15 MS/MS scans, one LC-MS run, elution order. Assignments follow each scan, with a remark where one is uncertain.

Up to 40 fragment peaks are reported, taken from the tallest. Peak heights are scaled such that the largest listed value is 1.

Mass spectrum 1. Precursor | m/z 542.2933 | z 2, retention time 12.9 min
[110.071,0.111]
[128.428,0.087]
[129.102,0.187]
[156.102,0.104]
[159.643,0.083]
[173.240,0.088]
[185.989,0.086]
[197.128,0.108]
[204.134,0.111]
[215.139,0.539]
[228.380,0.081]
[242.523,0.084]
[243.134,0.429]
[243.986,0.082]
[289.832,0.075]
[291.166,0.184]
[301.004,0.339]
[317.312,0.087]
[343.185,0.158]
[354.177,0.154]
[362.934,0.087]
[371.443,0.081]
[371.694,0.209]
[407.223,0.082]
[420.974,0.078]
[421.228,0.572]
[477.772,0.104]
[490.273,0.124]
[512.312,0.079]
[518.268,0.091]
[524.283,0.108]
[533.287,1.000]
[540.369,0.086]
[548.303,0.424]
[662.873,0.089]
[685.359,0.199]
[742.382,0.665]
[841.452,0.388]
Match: EIVGHGK(lac)SGK
ID confidence: high, 85%
Other candidates: none found
Mods: lactylation on K7; Chemical formula: C46H78N14O16; Calculated monoisotopic mass: 1082.5720 Da; Intensity explained: 70%; Stretches of unproven order: G6-K7, G9-K10
What each peak is: {"204.134": "y2", "291.166": "y3", "548.303": "y5", "685.359": "y6", "343.185": "y6(2+)", "742.382": "y7", "371.694": "y7(2+)", "841.452": "y8", "421.228": "y8(2+)", "477.772": "y9(2+)", "243.134": "b2", "129.102": "y1-18", "518.268": "b5-18", "215.139": "a2", "533.287": "prec-18(2+)", "110.071": "imm(H)"}

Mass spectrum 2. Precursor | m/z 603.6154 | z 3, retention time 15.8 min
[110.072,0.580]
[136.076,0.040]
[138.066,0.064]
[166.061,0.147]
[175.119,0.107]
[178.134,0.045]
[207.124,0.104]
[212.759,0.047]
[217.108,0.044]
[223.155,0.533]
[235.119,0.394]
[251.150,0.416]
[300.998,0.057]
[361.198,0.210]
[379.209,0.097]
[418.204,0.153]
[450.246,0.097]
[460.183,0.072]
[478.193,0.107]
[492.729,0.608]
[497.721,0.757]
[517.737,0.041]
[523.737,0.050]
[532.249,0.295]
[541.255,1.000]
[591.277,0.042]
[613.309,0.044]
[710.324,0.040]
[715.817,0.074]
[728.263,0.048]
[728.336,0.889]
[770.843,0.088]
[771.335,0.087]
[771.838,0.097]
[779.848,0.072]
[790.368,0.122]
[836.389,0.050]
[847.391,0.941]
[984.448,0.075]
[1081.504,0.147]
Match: HIQAYDPHGGK(lac)DNER
ID confidence: high, 85%
Other candidates: none found
Mods: lactylation on K11; Chemical formula: C76H113N25O27; Calculated monoisotopic mass: 1807.8238 Da; Intensity explained: 84%; Stretches of unproven order: G10-D12, N13-E14
What each peak is: {"175.119": "y1", "418.204": "y3", "790.368": "y6", "847.391": "y7", "984.448": "y8", "492.729": "y8(2+)", "1081.504": "y9", "541.255": "y9(2+)", "715.817": "y12(2+)", "779.848": "y13(2+)", "836.389": "y14(2+)", "251.150": "b2", "379.209": "b3", "450.246": "b4", "613.309": "b5", "728.336": "b6", "532.249": "y9-18(2+)", "770.843": "y13-18(2+)", "771.335": "y13-17(2+)", "361.198": "b3-18", "710.324": "b6-18", "223.155": "a2", "207.124": "int(PH-28)", "235.119": "int(PH)", "478.193": "int(QAYD)", "110.072": "imm(H)", "136.076": "imm(Y)", "771.838": "y13-17(2+)+i"}

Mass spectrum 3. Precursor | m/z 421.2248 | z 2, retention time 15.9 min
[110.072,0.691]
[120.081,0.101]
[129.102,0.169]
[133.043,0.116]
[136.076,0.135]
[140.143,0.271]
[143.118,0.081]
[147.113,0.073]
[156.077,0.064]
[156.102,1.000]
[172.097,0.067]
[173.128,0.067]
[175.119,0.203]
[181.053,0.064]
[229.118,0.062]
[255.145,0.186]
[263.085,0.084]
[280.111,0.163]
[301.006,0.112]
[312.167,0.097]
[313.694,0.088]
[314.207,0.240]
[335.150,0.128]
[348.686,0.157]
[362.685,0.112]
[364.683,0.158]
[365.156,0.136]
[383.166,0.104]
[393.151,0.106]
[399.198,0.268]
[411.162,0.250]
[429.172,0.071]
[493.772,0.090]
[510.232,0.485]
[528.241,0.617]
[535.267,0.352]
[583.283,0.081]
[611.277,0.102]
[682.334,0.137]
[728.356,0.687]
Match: LK(lac)ESGHV
ID confidence: high, 90%
Other candidates: none found
Mods: lactylation on K2; Chemical formula: C36H60N10O13; Calculated monoisotopic mass: 840.4341 Da; Intensity explained: 46%; Stretches of unproven order: none
What each peak is: {"255.145": "y2", "312.167": "y3", "399.198": "y4", "528.241": "y5", "728.356": "y6", "364.683": "y6(2+)", "314.207": "b2", "362.685": "b6(2+)", "510.232": "y5-18", "411.162": "int(ESGH)", "110.072": "imm(H)"}

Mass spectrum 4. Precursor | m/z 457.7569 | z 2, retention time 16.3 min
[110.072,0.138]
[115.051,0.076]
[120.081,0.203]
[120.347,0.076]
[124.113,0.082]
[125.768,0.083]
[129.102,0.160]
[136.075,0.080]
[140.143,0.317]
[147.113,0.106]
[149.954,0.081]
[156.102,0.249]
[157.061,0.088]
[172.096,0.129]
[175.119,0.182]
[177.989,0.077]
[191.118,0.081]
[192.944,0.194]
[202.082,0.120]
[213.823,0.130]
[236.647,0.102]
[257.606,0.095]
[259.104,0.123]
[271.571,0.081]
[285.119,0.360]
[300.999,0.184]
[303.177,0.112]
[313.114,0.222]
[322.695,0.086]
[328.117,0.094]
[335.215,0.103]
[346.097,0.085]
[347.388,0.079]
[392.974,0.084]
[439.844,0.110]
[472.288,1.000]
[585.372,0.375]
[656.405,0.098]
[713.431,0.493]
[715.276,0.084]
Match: SNGAIPK(lac)R
ID confidence: high, 90%
Other candidates: none found
Mods: lactylation on K7; Chemical formula: C38H67N13O13; Calculated monoisotopic mass: 913.4981 Da; Intensity explained: 39%; Stretches of unproven order: S1-N2, P6-K7
What each peak is: {"175.119": "y1", "472.288": "y3", "585.372": "y4", "656.405": "y5", "713.431": "y6", "202.082": "b2", "259.104": "b3", "313.114": "b4-17"}

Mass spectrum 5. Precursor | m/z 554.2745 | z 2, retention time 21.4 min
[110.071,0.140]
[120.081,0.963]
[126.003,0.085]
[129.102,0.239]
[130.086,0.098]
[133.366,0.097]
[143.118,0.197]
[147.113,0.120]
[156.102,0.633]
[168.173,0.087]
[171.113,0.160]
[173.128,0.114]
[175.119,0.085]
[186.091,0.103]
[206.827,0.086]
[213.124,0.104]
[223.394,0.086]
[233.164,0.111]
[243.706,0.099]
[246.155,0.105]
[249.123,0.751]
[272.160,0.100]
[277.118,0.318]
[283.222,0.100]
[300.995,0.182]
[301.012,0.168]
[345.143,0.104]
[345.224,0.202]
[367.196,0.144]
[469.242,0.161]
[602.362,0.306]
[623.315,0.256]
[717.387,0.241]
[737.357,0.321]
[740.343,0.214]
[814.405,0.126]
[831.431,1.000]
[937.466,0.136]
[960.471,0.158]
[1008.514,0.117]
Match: FENDGK(lac)VAR
ID confidence: high, 90%
Other candidates: none found
Mods: lactylation on K6; Chemical formula: C47H74N14O17; Calculated monoisotopic mass: 1106.5356 Da; Intensity explained: 52%; Stretches of unproven order: G5-K6
What each peak is: {"175.119": "y1", "246.155": "y2", "345.224": "y3", "602.362": "y5", "717.387": "y6", "831.431": "y7", "960.471": "y8", "277.118": "b2", "814.405": "y7-17", "249.123": "a2", "143.118": "int(VA-28)", "171.113": "int(VA)", "120.081": "imm(F)"}

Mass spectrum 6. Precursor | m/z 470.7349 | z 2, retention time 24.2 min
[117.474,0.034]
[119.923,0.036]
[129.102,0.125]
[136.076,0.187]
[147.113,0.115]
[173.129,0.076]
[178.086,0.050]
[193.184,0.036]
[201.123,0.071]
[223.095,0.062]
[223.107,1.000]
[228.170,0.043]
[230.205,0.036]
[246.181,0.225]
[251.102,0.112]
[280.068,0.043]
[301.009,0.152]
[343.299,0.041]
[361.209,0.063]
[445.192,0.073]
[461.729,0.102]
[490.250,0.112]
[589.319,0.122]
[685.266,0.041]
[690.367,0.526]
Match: SYTVEDVK
ID confidence: very high, 99%
Other candidates: none found
Mods: none; Chemical formula: C41H65N9O16; Calculated monoisotopic mass: 939.4549 Da; Intensity explained: 85%; Stretches of unproven order: S1-Y2
What each peak is: {"147.113": "y1", "246.181": "y2", "361.209": "y3", "490.250": "y4", "589.319": "y5", "690.367": "y6", "251.102": "b2", "129.102": "y1-18", "228.170": "y2-18", "223.107": "a2", "461.729": "prec-18(2+)", "173.129": "int(TV-28)", "201.123": "int(TV)", "445.192": "int(TVED)", "136.076": "imm(Y)"}

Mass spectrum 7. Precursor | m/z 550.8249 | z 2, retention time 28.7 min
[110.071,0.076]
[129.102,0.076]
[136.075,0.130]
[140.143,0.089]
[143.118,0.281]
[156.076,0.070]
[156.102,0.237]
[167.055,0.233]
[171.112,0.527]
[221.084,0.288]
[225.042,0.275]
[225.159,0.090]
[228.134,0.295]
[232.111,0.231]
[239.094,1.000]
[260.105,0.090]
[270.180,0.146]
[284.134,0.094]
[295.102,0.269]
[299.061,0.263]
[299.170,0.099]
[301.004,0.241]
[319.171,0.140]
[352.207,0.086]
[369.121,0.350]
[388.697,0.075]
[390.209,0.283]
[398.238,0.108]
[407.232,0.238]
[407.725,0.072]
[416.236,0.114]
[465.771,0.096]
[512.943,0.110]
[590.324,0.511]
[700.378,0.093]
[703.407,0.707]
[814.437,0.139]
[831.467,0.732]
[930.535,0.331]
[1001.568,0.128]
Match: VAVQIK(lac)AGSR
ID confidence: high, 90%
Other candidates: none found
Mods: lactylation on K6; Chemical formula: C47H85N15O15; Calculated monoisotopic mass: 1099.6350 Da; Intensity explained: 53%; Stretches of unproven order: G8-R10
What each peak is: {"319.171": "y3", "390.209": "y4", "590.324": "y5", "703.407": "y6", "352.207": "y6(2+)", "831.467": "y7", "416.236": "y7(2+)", "930.535": "y8", "465.771": "y8(2+)", "1001.568": "y9", "171.112": "b2", "270.180": "b3", "398.238": "b4", "814.437": "y7-17", "407.232": "y7-18(2+)", "407.725": "y7-17(2+)", "143.118": "a2", "228.134": "int(VQ)", "299.170": "int(AVQ)"}

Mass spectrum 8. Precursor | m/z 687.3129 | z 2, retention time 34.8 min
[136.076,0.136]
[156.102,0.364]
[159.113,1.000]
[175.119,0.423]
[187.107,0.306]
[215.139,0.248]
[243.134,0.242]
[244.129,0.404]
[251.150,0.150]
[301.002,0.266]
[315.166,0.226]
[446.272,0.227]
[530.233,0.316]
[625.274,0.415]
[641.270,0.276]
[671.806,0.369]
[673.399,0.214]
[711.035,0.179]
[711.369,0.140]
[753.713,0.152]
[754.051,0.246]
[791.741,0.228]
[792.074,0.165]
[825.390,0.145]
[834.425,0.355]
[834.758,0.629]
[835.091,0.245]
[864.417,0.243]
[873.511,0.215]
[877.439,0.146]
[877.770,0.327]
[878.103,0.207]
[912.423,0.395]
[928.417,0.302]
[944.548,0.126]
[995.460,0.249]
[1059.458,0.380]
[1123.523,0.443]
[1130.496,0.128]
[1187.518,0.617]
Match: SVGAM(ox)SK(lac)GMFDR
ID confidence: high, 90%
Other candidates: none found
Mods: oxidation on M5 and lactylation on K7; Chemical formula: C56H92N16O20S2; Calculated monoisotopic mass: 1372.6115 Da; Intensity explained: 46%; Specificity: one end was not made by the enzyme; Stretches of unproven order: S1-V2, G8-D11
What each peak is: {"175.119": "y1", "625.274": "y5", "825.390": "y6", "912.423": "y7", "1059.458": "y8", "530.233": "y8(2+)", "1130.496": "y9", "1187.518": "y10", "187.107": "b2", "244.129": "b3", "315.166": "b4", "995.460": "y8-64", "1123.523": "y10-64", "159.113": "a2"}

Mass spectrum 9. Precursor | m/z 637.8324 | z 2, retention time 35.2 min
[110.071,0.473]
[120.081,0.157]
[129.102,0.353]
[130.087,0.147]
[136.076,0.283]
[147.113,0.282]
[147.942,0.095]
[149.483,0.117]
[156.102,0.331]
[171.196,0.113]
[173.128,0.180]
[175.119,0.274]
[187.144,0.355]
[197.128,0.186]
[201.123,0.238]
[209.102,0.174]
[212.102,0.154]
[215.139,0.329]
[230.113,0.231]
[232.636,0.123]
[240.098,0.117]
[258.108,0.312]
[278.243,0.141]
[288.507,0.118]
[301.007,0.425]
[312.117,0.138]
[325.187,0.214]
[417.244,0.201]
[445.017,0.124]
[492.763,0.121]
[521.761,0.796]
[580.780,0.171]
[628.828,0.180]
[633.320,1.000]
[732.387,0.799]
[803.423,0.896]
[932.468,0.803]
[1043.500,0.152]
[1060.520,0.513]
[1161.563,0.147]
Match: LTQEAVTDLER
ID confidence: very high, 99%
Other candidates: none found
Mods: none; Chemical formula: C53H91N15O21; Calculated monoisotopic mass: 1273.6514 Da; Intensity explained: 68%; Stretches of unproven order: T7-D8, L9-E10
What each peak is: {"175.119": "y1", "417.244": "y3", "633.320": "y5", "732.387": "y6", "803.423": "y7", "932.468": "y8", "1060.520": "y9", "1161.563": "y10", "215.139": "b2", "1043.500": "y9-17", "521.761": "y9-18(2+)", "197.128": "b2-18", "325.187": "b3-18", "187.144": "a2", "628.828": "prec-18(2+)", "173.128": "int(VT-28)", "201.123": "int(VT)", "212.102": "int(TQ-18)", "230.113": "int(TQ)", "240.098": "int(QE-18)", "258.108": "int(QE)"}

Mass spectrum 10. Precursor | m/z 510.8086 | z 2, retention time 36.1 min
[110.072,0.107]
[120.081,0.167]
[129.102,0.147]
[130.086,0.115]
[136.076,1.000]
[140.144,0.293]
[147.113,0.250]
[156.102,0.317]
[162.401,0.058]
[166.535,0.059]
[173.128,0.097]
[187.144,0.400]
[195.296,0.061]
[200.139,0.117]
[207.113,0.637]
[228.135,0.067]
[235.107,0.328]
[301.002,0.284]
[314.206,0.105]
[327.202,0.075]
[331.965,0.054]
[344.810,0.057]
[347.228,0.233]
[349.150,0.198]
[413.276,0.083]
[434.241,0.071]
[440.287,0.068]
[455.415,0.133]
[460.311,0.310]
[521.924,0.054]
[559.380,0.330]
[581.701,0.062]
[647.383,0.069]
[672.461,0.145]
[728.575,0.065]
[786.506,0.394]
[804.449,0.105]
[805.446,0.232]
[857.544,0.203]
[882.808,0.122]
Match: YANIVLK(lac)K
ID confidence: high, 90%
Other candidates: none found
Mods: lactylation on K7; Chemical formula: C48H81N11O13; Calculated monoisotopic mass: 1019.6015 Da; Intensity explained: 63%; Stretches of unproven order: none
What each peak is: {"147.113": "y1", "347.228": "y2", "460.311": "y3", "559.380": "y4", "672.461": "y5", "786.506": "y6", "857.544": "y7", "235.107": "b2", "349.150": "b3", "129.102": "y1-18", "130.086": "y1-17", "207.113": "a2", "200.139": "int(NI-28)", "228.135": "int(NI)", "314.206": "int(LK(lac))", "327.202": "int(NIV)", "413.276": "int(VLK(lac))", "440.287": "int(NIVL)", "136.076": "imm(Y)"}

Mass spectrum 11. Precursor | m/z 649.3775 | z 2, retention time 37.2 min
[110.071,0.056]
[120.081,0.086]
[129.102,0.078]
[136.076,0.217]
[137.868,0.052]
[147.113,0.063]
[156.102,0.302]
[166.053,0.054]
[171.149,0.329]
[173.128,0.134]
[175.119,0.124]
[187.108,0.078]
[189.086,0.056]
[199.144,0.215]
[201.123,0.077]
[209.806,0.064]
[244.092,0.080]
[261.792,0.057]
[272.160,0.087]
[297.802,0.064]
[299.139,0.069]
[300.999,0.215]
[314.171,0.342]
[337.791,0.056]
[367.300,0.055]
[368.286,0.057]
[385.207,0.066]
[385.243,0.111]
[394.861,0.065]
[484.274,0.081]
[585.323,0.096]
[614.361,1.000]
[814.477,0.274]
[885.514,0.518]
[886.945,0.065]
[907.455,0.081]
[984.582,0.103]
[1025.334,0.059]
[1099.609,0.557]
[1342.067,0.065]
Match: VVDVAK(lac)PAVATR
ID confidence: high, 90%
Other candidates: none found
Mods: lactylation on K6; Chemical formula: C57H100N16O18; Calculated monoisotopic mass: 1296.7402 Da; Intensity explained: 60%; Stretches of unproven order: P7-T11
What each peak is: {"175.119": "y1", "614.361": "y6", "814.477": "y7", "885.514": "y8", "984.582": "y9", "1099.609": "y10", "199.144": "b2", "314.171": "b3", "484.274": "b5", "171.149": "a2", "272.160": "int(AK(lac))", "385.207": "int(VDVA)"}

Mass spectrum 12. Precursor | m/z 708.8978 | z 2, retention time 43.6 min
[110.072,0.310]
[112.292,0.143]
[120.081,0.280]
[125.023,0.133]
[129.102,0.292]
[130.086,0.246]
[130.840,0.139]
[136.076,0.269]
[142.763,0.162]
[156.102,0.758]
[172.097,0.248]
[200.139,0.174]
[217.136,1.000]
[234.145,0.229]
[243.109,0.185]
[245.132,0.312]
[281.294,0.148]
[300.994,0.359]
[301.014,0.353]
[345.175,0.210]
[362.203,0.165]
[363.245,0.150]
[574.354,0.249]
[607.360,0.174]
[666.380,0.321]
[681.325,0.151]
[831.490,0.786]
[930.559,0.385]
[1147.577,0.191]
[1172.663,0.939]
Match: MIGGQVGK(lac)VLQSK
ID confidence: high, 90%
Other candidates: none found
Mods: lactylation on K8; Chemical formula: C61H109N17O19S; Calculated monoisotopic mass: 1415.7806 Da; Intensity explained: 53%; Stretches of unproven order: M1-I2, G3-Q5, G7-K8, V9-L10, S12-K13
What each peak is: {"234.145": "y2", "362.203": "y3", "574.354": "y5", "831.490": "y7", "930.559": "y8", "1172.663": "y11", "245.132": "b2", "129.102": "y1-18", "130.086": "y1-17", "345.175": "y3-17", "217.136": "a2", "243.109": "int(GGQ)"}

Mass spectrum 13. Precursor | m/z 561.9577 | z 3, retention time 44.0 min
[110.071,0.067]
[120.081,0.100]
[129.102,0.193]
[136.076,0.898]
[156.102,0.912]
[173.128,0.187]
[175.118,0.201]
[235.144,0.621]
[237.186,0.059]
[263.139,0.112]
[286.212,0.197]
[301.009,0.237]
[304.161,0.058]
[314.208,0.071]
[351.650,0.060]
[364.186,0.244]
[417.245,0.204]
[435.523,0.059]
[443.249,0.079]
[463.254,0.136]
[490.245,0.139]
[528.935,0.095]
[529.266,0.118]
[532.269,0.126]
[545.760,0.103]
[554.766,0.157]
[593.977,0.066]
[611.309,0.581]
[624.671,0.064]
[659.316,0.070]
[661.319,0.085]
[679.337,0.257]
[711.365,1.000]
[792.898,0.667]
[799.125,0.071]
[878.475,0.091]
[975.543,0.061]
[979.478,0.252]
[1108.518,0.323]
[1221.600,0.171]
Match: VYK(lac)LEGDKFDLER
ID confidence: high, 90%
Other candidates: none found
Mods: lactylation on K3; Chemical formula: C76H118N18O25; Calculated monoisotopic mass: 1682.8516 Da; Intensity explained: 75%; Stretches of unproven order: G6-K8
What each peak is: {"175.118": "y1", "304.161": "y2", "417.245": "y3", "532.269": "y4", "679.337": "y5", "979.478": "y8", "490.245": "y8(2+)", "1108.518": "y9", "554.766": "y9(2+)", "1221.600": "y10", "611.309": "y10(2+)", "711.365": "y11(2+)", "792.898": "y12(2+)", "528.935": "y12(3+)", "263.139": "b2", "463.254": "b3", "545.760": "y9-18(2+)", "235.144": "a2", "286.212": "int(K(lac)L-28)", "314.208": "int(K(lac)L)", "364.186": "int(YK(lac))", "443.249": "int(K(lac)LE)", "120.081": "imm(F)", "136.076": "imm(Y)", "529.266": "y12(3+)+i"}

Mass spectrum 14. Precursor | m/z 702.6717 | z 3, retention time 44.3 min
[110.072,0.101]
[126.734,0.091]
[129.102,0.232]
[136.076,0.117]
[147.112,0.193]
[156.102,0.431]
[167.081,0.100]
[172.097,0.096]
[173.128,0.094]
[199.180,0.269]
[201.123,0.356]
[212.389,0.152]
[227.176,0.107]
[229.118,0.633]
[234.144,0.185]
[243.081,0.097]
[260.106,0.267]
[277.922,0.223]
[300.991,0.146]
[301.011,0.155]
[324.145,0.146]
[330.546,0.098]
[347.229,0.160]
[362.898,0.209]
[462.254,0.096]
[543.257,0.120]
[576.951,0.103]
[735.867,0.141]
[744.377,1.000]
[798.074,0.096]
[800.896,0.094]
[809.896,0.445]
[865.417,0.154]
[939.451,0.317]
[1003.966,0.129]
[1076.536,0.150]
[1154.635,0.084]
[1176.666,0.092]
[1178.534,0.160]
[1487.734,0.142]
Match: VEMQMPNK(lac)HYNSLDLSK
ID confidence: high, 85%
Other candidates: none found
Mods: lactylation on K8; Chemical formula: C90H144N24O30S2; Calculated monoisotopic mass: 2104.9922 Da; Intensity explained: 63%; Stretches of unproven order: M3-Q4, P6-K8, H9-L13
What each peak is: {"147.112": "y1", "234.144": "y2", "347.229": "y3", "462.254": "y4", "1076.536": "y9", "1487.734": "y12", "744.377": "y12(2+)", "809.896": "y13(2+)", "939.451": "y15(2+)", "1003.966": "y16(2+)", "229.118": "b2", "129.102": "y1-18", "735.867": "y12-17(2+)", "800.896": "y13-18(2+)", "865.417": "y14-17(2+)", "201.123": "a2", "260.106": "int(MQ)", "543.257": "int(MPNK(lac))", "110.072": "imm(H)", "136.076": "imm(Y)"}

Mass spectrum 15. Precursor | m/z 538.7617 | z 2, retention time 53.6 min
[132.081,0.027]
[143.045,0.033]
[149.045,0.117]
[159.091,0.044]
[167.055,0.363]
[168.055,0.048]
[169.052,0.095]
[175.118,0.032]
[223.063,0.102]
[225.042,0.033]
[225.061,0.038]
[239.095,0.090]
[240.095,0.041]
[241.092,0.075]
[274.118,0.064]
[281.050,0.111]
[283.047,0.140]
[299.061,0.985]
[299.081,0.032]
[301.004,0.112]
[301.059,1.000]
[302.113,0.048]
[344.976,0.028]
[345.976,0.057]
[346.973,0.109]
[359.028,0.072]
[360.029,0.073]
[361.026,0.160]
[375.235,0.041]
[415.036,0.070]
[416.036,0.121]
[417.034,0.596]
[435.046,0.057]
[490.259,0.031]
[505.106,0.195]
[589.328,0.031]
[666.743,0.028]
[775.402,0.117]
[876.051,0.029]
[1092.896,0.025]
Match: DWWVDK(lac)R
ID confidence: low, 40%
Other candidates: none found
What each peak is: {"175.118": "y1", "375.235": "y2", "490.259": "y3", "589.328": "y4", "775.402": "y5", "302.113": "b2", "274.118": "a2", "159.091": "imm(W)"}

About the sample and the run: Source species: Frankliniella sp. BIOUG14947-G11. The sample: material: whole insect; extract: anti-lactyllysine immunoaffinity enrichment. Protease used: trypsin. The instrument was Q Exactive HF, and the fragmentation method was HCD.